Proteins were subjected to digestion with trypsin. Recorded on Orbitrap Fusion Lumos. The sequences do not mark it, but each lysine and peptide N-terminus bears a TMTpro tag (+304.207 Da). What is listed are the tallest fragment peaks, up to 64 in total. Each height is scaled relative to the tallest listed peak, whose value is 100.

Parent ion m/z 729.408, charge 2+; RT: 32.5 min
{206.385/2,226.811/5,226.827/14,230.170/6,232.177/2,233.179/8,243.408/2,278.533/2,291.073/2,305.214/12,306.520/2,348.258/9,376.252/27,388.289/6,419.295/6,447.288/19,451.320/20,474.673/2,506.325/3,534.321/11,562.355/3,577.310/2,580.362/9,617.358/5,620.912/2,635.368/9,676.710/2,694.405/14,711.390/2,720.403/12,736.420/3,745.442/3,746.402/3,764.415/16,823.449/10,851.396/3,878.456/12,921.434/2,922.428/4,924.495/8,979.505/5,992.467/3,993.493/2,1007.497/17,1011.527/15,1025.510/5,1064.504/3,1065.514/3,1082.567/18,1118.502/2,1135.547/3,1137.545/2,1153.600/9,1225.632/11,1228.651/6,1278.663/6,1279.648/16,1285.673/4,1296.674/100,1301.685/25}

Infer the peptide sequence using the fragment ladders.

The precursor has m/z 729.408 and charge 2+, which gives a neutral mass of 1456.801 Da.

y ions in order from the C-terminus, measured from water plus a proton (19.018):
y1 451.320: +432.302 = K(+304.21)
y2 580.362: +129.042 = E
y3 694.405: +114.043 = N
y4 823.449: +129.044 = E
y5 924.495: +101.046 = T
y6 1011.527: +87.032 = S
y7 1082.567: +71.040 = A
The gap from the last y ion to the whole peptide (MH+) is 375.24, which corresponds to A with the terminal +304.21

b ladder, read from the N-terminal end, beginning with a proton (1.007):
b1 376.252: +375.245 = A with the terminal +304.21
b2 447.288: +71.036 = A
b3 534.321: +87.033 = S
b4 635.368: +101.047 = T
b5 764.415: +129.047 = E
b6 878.456: +114.041 = N
b7 1007.497: +129.041 = E
Going from the last b ion to the whole peptide (MH+ minus water): 432.30 = K(+304.21)

Peptide match AASTENEK; calc. mass 1456.802 Da.

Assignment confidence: firm, 99%
Assignments: b1 = 376.25 | y1 = 451.32 | b2 = 447.29 | y7 = 1082.57 | b7 = 1007.50 | b5 = 764.42 | y6 = 1011.53 | y3 = 694.41 | prec-H2O²⁺ = 720.40 | tag ion = 305.21 | b6 = 878.46 | b3 = 534.32 | y4 = 823.45 | y2 = 580.36 | a1 = 348.26 | b4 = 635.37 | y5 = 924.50 | a2 = 419.30 | b4-H2O = 617.36 | a7 = 979.51 | b5-H2O = 746.40 | y2-H2O = 562.36 | a5 = 736.42 | a3 = 506.33